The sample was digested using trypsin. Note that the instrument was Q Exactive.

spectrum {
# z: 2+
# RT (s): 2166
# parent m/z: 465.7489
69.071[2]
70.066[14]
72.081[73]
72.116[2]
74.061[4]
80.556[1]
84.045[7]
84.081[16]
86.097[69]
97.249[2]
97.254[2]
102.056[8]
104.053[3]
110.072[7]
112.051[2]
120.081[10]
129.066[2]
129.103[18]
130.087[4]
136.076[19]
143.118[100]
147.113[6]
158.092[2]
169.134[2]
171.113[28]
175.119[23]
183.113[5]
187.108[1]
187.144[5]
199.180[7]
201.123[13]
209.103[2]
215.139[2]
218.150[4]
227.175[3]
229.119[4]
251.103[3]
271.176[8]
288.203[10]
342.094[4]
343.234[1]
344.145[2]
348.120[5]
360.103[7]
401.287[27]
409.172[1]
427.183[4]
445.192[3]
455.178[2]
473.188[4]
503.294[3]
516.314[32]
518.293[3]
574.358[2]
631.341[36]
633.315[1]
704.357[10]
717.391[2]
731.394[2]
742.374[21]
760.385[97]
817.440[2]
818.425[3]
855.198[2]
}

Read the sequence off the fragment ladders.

The neutral mass is 929.483 Da for the 2+ precursor at m/z 465.7489.

With water plus a proton (19.018) as the starting point, the y ladder from the C-terminus reads:
y1 175.119: +156.101 = R
y2 288.203: +113.084 = L/I
y3 401.287: +113.084 = L/I
y4 516.314: +115.027 = D
y5 631.341: +115.027 = D
y6 760.385: +129.044 = E
How far from the last y ion to MH+? 170.11 = a mass that would fit A + V, or G + L/I

Partial sequence: [gap 170.11]EDDLLR. L is written for L/I.

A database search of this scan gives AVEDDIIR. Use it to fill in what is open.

170.11 Da is AV, whose residues add up to 170.106.
Whole peptide: calculated 929.482 Da, measured 929.483.

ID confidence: 99%
Ions assigned: a2 143.118, y6 760.385, Imm-V 72.081, Imm-L/I 86.097, y5 631.341, y4 516.314, b2 171.113, y3 401.287, y1 175.119, y6-H2O 742.374, internal-VE-CO 201.123, y2 288.203, y2-NH3 271.176, Imm-E 102.056, Imm-E-H2O 84.045, internal-II-CO 199.180, internal-EDD 360.103, internal-VE 229.119, internal-EDDI 473.188, internal-EDD-H2O 342.094, internal-II 227.175, y1-NH3 158.092, internal-VED 344.145